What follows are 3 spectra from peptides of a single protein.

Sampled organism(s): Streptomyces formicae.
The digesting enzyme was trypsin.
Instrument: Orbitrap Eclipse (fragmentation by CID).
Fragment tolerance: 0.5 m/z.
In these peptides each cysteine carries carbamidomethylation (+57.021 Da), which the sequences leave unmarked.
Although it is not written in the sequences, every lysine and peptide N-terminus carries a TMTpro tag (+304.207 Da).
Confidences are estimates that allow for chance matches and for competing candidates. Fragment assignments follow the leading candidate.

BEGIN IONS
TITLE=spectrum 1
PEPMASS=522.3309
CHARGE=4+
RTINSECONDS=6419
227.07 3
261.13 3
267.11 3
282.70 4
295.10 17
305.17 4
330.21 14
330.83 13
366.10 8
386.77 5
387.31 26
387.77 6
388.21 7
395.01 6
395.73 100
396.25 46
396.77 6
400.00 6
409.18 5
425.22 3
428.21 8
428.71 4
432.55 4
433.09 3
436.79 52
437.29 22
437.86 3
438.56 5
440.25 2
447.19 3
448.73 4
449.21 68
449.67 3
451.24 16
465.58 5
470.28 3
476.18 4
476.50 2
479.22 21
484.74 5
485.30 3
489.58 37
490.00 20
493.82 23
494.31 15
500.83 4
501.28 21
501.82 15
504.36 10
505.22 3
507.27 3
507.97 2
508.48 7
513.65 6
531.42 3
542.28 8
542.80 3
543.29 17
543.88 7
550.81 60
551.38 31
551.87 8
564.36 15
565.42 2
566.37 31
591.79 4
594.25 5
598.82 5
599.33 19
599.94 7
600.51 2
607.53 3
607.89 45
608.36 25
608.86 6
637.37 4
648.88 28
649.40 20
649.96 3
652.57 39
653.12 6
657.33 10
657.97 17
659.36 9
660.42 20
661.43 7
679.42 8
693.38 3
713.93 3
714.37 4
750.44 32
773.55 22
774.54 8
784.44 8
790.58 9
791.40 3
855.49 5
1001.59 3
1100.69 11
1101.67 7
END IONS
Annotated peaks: [(330.83, "b3(2+)"), (395.73, "y4(2+)"), (493.82, "y6(2+)"), (501.28, "b6(2+)"), (531.42, "b2"), (543.29, "y7(2+)"), (550.81, "b7(2+)"), (564.36, "y2"), (565.42, "y2 isotope"), (607.89, "y8(2+)"), (657.33, "y9(2+)"), (660.42, "b3"), (661.43, "b3 isotope"), (693.38, "y3"), (773.55, "b4"), (774.54, "b4 isotope"), (790.58, "y4"), (791.40, "y4 isotope"), (1001.59, "b6"), (1100.69, "b7"), (1101.67, "b7 isotope")]
Suggested sequence: LLELVEVPVPEKL
Match confidence: 99%
Not ruled out: none

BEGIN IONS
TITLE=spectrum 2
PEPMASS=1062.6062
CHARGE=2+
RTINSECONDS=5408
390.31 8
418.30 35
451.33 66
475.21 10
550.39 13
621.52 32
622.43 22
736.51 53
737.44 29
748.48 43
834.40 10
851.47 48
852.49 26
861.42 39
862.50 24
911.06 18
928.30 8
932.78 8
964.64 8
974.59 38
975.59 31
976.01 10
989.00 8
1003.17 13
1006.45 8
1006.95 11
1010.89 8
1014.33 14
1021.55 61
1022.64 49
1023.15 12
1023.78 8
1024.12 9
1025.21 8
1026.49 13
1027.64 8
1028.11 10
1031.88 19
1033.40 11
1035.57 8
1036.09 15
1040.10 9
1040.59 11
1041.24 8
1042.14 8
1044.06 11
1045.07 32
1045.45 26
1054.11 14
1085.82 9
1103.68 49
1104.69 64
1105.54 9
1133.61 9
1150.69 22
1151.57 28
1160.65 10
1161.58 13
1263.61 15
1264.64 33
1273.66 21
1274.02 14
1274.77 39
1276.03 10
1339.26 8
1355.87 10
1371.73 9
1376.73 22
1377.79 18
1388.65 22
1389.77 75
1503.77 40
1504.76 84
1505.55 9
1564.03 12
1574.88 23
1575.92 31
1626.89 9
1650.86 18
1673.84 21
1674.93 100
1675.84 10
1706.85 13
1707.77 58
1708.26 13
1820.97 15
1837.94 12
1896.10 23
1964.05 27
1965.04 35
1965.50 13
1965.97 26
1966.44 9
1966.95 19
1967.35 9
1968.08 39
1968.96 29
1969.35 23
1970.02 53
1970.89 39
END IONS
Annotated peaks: [(390.31, "a1"), (418.30, "b1"), (451.33, "y1"), (475.21, "b2"), (550.39, "y2"), (621.52, "y3"), (736.51, "y4"), (737.44, "y4 isotope"), (748.48, "b5"), (834.40, "y5-NH3"), (851.47, "y5"), (852.49, "y5 isotope"), (861.42, "b6"), (862.50, "b6 isotope"), (964.64, "y6"), (974.59, "b7"), (1021.55, "y7"), (1022.64, "y7 isotope"), (1103.68, "b8"), (1133.61, "y8-NH3"), (1150.69, "y8"), (1160.65, "b9"), (1263.61, "y9"), (1273.66, "b10"), (1376.73, "y10"), (1377.79, "y10 isotope"), (1388.65, "b11"), (1503.77, "b12"), (1574.88, "b13"), (1673.84, "b14"), (1706.85, "y14")]
Suggested sequence: IGSGELLEGIDDAVK
Match confidence: 99%
Not ruled out: none

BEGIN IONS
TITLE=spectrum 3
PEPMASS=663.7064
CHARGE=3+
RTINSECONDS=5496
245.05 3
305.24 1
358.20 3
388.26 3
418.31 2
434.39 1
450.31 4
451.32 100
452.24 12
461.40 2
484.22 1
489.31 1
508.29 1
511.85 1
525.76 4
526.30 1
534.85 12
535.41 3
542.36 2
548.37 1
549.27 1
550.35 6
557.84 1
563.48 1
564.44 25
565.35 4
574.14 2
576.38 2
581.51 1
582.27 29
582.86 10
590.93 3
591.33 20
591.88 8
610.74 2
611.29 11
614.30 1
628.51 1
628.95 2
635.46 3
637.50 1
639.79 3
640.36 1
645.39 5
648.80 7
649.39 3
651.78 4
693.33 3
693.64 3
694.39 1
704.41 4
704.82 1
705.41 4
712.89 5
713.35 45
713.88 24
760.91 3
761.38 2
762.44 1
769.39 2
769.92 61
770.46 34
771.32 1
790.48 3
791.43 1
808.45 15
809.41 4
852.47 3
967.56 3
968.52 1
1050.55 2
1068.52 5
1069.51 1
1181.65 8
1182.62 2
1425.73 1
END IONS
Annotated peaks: [(451.32, "y1"), (452.24, "y1 isotope"), (525.76, "b7-H2O(2+)"), (534.85, "b7(2+)"), (564.44, "y2"), (565.35, "y2 isotope"), (582.27, "b8-H2O(2+)"), (591.33, "b8(2+)"), (639.79, "b9-H2O(2+)"), (648.80, "b9(2+)"), (693.33, "y3"), (704.41, "b10-H2O(2+)"), (705.41, "b4"), (713.35, "b10(2+)"), (760.91, "b11-H2O(2+)"), (769.92, "b11(2+)"), (790.48, "y4-H2O"), (791.43, "y4-H2O isotope"), (808.45, "y4"), (809.41, "y4 isotope"), (852.47, "b5"), (967.56, "b6"), (968.52, "b6 isotope"), (1050.55, "b7-H2O"), (1068.52, "b7"), (1069.51, "b7 isotope"), (1181.65, "b8"), (1182.62, "b8 isotope"), (1425.73, "b10")]
Suggested sequence: LASEFDTLDELK
Match confidence: 99%
Not ruled out: none

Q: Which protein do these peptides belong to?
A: Trigger factor (tig, A0A291Q7S0).

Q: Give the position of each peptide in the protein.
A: IGSGELLEGIDDAVK (190-204), LASEFDTLDELK (252-263), LLELVEVPVPEKL (290-302).

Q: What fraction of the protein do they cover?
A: 9% of the sequence (40 out of 462 residues).